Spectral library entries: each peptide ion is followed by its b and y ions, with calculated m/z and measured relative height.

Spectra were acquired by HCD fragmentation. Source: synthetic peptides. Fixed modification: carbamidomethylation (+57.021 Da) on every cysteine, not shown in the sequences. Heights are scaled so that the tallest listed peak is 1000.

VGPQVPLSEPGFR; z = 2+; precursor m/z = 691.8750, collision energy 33
157.0972	20 [b2]
175.1190	60 [y1]
254.1499	20 [b3]
382.2085	220 [b4]
451.7402	20 [y8^2]
476.2616	200 [y4]
481.2769	90 [b5]
605.3042	20 [y5]
613.8300	30 [y11^2]
692.3362	50 [y6]
805.4203	20 [y7]
902.4730	1000 [y8]
1001.5414	90 [y9]
1129.6000	20 [y10]

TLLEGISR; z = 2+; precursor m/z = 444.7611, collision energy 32
175.1190	70 [y1]
215.1390	530 [b2]
262.1510	40 [y2]
328.2231	30 [b3]
375.2350	20 [y3]
432.2565	490 [y4]
561.2991	530 [y5]
674.3832	1000 [y6]
787.4672	30 [y7]

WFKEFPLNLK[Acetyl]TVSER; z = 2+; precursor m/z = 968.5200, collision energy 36
175.1190	110 [y1]
334.1550	120 [b2]
391.1936	60 [y3]
490.2620	40 [y4]
591.2925	240 [b4]
599.8431	40 [y10^2]
761.4152	120 [y6]
874.4993	40 [y7]
988.5422	170 [y8]
1101.6262	60 [y9]
1198.6790	1000 [y10]
1345.7303	310 [b10]
1474.7900	220 [y12]
1602.8850	50 [y13]

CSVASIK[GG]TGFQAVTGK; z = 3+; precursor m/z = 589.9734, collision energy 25
147.1128	160 [y1]
204.1343	150 [y2]
248.0699	250 [b2]
305.1819	290 [y3]
347.1384	200 [b3]
375.7109	40 [y7^2]
404.2504	100 [y4]
418.1755	140 [b4]
430.7184	60 [b7^2]
454.7455	100 [y9^2]
475.2875	170 [y5]
481.2422	60 [b8^2]
505.2075	100 [b5]
575.8144	430 [y10^2]
603.3461	200 [y6]
618.2916	130 [b6]
632.3564	160 [y11^2]
675.8724	260 [y12^2]
682.8350	120 [b12^2]
711.3910	440 [y13^2]
750.4145	220 [y7]
760.9252	420 [y14^2]
804.4412	120 [y15^2]
807.4359	1000 [y8]
860.4294	60 [b7]
908.4836	700 [y9]
1018.4986	30 [b9]
1150.6215	40 [y10]

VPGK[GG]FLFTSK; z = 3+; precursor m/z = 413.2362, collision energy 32
147.1128	370 [y1]
168.0999	10 [y3^2]
197.1284	90 [b2]
234.1448	820 [y2]
241.6341	80 [y4^2]
254.1499	40 [b3]
298.1761	10 [y5^2]
322.1818	10 [b5^2]
335.1925	780 [y3]
482.2609	1000 [y4]
492.7793	50 [y7^2]
496.2878	50 [b4]
521.2900	20 [y8^2]
569.8164	260 [y9^2]
595.3450	300 [y5]
643.3562	70 [b5]
742.4134	340 [y6]
756.4403	40 [b6]
984.5513	110 [y7]
1041.5728	70 [y8]

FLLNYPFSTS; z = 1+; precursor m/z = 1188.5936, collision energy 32
207.0975	50 [y2]
261.1598	540 [b2]
294.1296	70 [y3]
374.2438	180 [b3]
441.1980	60 [y4]
488.2867	180 [b4]
538.2507	1000 [y5]
651.3501	230 [b5]
701.3141	210 [y6]
748.4028	20 [b6]

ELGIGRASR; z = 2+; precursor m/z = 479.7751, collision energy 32
175.1190	280 [y1]
243.1339	120 [b2]
262.1510	40 [y2]
273.6590	20 [y5^2]
300.1554	140 [b3]
330.2010	40 [y6^2]
333.1881	120 [y3]
358.7117	150 [y7^2]
415.2538	1000 [y8^2]
470.2609	40 [b5]
546.3107	60 [y5]
626.3621	40 [b6]
659.3947	10 [y6]
697.3992	10 [b7]
716.4162	130 [y7]
784.4312	120 [b8]

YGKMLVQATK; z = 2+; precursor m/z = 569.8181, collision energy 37
147.1128	470 [y1]
221.0921	110 [b2]
248.1605	400 [y2]
319.1976	420 [y3]
349.1870	160 [b3]
410.7229	40 [b7^2]
447.2562	380 [y4]
459.7757	140 [y8^2]
480.2275	350 [b4]
488.2864	120 [y9^2]
546.3246	530 [y5]
593.3116	170 [b5]
659.4086	690 [y6]
692.3800	150 [b6]
790.4492	1000 [y7]
820.4386	30 [b7]
918.5441	100 [y8]
975.5656	190 [y9]

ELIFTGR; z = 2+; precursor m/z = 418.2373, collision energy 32
175.1190	110 [y1]
232.1404	120 [y2]
240.6319	20 [y4^2]
243.1339	140 [b2]
333.1881	400 [y3]
480.2565	1000 [y4]
593.3406	510 [y5]
706.4246	20 [y6]